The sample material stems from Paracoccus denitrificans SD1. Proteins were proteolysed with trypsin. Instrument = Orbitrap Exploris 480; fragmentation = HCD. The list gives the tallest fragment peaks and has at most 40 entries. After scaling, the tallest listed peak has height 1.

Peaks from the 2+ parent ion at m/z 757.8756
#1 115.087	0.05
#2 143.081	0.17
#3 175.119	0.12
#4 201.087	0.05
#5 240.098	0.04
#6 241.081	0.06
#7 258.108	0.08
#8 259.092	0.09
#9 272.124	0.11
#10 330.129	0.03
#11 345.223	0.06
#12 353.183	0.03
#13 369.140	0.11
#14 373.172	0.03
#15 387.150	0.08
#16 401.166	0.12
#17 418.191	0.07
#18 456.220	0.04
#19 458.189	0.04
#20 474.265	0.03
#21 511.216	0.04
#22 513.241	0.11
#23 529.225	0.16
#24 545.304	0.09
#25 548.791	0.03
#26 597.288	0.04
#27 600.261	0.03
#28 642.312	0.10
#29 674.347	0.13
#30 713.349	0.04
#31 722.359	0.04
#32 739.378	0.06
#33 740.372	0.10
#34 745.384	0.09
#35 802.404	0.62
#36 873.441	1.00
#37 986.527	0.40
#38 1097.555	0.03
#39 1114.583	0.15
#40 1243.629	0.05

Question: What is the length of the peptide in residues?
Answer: Number of residues: 15.

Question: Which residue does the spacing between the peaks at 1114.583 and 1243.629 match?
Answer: Gap 129.046: glutamate (E), residue mass 129.043.

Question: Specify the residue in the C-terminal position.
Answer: The residue is arginine (R).

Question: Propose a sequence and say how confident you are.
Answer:
* AAEEQIAGAEAEAVR | 99%

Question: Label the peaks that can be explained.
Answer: 115.087: a2, 143.081: b2, 175.119: y1, 201.087: internal AE, 240.098: internal EQ-H2O, 241.081: internal EE-H2O, 258.108: internal EQ, 259.092: internal EE, 272.124: b3, 330.129: internal AEE, 345.223: y3, 369.140: internal EEQ-H2O, 373.172: a4, 387.150: internal EEQ, 401.166: b4, 458.189: internal AEEQ, 474.265: y4, 511.216: b5-H2O, 529.225: b5, 545.304: y5, 548.791: y11-H2O²⁺, 642.312: b6, 674.347: y6, 713.349: b7, 722.359: y14²⁺, 745.384: y7, 802.404: y8, 873.441: y9, 986.527: y10, 1097.555: y11-NH3, 1114.583: y11, 1243.629: y12

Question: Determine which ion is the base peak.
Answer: It is y9 at m/z 873.441: the last 9 residues (AGAEAEAVR), charge 1+.

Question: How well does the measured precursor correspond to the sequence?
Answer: The computed m/z is 757.8759; the error is therefore -0.4 ppm.

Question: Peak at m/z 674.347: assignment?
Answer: Identity of m/z 674.347: y6 - the last 6 residues (EAEAVR), charge 1+.